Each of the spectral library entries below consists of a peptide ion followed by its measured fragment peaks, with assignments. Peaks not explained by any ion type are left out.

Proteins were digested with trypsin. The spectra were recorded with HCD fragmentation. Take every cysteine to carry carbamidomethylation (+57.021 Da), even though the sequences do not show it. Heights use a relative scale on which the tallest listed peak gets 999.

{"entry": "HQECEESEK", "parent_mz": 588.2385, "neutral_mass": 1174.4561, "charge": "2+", "mz_array": [1038.40, 1021.38, 1020.40, 910.34, 900.32, 892.35, 813.28, 781.30, 684.25, 395.17, 377.16, 363.19, 290.08, 276.16, 266.13, 258.15, 249.10, 147.11, 130.09, 129.10, 110.07, 102.06, 84.08], "intensity_array": [107, 108, 72, 165, 55, 43, 106, 54, 92, 69, 49, 185, 42, 71, 255, 94, 124, 219, 149, 134, 999, 153, 148], "annotation": ["y8", "y8-NH3", "y8-H2O", "y7", "b7", "y7-H2O", "b6", "y6", "b5", "b3", "b3-H2O", "y3", "int(EC)", "y2", "b2", "y2-H2O", "b2-NH3", "y1", "y1-NH3", "y1-H2O", "imm H", "imm E", "imm K-NH3"]}
Reliability: 99%